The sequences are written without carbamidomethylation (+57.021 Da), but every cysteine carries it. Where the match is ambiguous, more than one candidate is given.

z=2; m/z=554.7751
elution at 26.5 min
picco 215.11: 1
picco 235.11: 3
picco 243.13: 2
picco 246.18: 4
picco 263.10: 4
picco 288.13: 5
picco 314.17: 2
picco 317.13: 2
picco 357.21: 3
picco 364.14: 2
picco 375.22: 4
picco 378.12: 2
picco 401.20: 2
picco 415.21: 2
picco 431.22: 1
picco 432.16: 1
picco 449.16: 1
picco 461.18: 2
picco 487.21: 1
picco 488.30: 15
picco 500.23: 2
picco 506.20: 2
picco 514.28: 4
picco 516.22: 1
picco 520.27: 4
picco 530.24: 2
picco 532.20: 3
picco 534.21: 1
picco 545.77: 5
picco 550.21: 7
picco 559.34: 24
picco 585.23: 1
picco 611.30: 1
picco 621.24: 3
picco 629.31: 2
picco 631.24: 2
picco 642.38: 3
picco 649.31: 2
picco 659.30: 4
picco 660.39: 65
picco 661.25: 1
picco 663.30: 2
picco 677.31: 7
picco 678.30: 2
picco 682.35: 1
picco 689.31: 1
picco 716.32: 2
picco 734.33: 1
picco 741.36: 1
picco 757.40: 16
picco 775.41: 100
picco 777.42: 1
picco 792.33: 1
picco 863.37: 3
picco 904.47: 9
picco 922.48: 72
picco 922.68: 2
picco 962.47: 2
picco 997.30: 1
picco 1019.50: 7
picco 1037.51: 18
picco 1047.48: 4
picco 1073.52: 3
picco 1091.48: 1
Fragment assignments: 235.11: int(DF-CO), 246.18: y2, 263.10: int(DF), 314.17: int(ALE), 357.21: y3-H2O, 375.22: y3, 401.20: int(DTAL), 415.21: int(TALE), 449.16: b4, 488.30: y4, 532.20: b5-H2O, 545.77: p-H2O++, 550.21: b5, 559.34: y5, 621.24: b6, 642.38: y6-H2O, 660.39: y6, 716.32: b7-H2O, 734.33: b7, 757.40: y7-H2O, 775.41: y7, 863.37: b8, 904.47: y8-H2O, 922.48: y8, 1019.50: y9-H2O, 1037.51: y9
Best hit: ADFDTALEVK (confidence 99%)
Molecular formula: C49H77N11O18; Theoretical neutral mass: 1107.5448 Da; Explained intensity: 82%; Backbone bonds with an ion: 8 of 9; Source protein: Thioredoxin domain-containing protein (PDIGIT_LOCUS15277, A0A9W4UV69); Residues: 75-84; Measured neutral mass: 1107.536 Da; Residues whose order the peaks leave open: V9-K10

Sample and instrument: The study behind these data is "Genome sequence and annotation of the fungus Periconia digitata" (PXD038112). Sample origin: Periconia digitata. Digestion protease: trypsin. Instrument | timsTOF Pro.